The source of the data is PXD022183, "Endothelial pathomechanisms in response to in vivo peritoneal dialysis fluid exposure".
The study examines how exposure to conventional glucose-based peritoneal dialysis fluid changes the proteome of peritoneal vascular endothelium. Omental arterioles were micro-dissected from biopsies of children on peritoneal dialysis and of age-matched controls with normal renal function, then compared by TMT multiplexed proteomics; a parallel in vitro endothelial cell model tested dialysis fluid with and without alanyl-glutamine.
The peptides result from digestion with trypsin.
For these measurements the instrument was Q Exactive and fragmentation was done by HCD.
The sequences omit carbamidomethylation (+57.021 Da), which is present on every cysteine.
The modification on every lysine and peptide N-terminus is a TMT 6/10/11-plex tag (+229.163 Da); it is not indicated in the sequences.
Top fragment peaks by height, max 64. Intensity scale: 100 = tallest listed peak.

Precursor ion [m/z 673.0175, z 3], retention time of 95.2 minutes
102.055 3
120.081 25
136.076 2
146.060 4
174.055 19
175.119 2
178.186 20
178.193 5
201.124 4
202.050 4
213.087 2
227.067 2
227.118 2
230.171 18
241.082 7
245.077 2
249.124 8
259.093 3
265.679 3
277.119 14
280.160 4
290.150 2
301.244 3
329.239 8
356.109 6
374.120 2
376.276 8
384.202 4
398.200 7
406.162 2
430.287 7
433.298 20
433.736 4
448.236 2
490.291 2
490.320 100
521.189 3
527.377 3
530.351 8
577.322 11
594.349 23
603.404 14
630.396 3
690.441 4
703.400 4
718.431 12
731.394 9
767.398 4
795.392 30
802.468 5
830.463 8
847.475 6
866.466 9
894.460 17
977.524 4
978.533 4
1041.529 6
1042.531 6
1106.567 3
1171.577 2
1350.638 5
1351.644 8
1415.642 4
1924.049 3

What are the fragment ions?
102.055 -> immonium E | 120.081 -> immonium F | 227.067 -> ED-H2O internal | 230.171 -> whole tag | 241.082 -> EE-H2O internal | 245.077 -> ED internal | 249.124 -> FE-CO internal | 259.093 -> EE internal | 277.119 -> FE internal | 301.244 -> a1 | 329.239 -> b1 | 356.109 -> EED-H2O internal | 374.120 -> EED internal | 376.276 -> y1 | 406.162 -> FEE internal | 430.287 -> b2 | 433.298 -> y2 | 490.320 -> y3 | 521.189 -> FEED internal | 577.322 -> b3 | 603.404 -> y4 | 718.431 -> y5 | 731.394 -> b4-CH4SO | 767.398 -> a4 | 795.392 -> b4 | 830.463 -> b5-CH4SO | 847.475 -> y6 | 866.466 -> a5 | 894.460 -> b5 | 977.524 -> b6-CH4SO | 978.533 -> b6-CH4SO iso1 | 1041.529 -> b6 | 1042.531 -> b6 iso1 | 1106.567 -> y8-NH3 | 1350.638 -> b9-CH4SO | 1351.644 -> b9-CH4SO iso1

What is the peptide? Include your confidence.
VTM(ox)W(diox)VFEEDIGGK
Posterior probability: 90%
Next best: none found

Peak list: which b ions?
b1, b2, b3, b4, b5 and b6.

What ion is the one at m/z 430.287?
Peak m/z 430.287 -> b2: the first 2 residues (VT), charge 1+.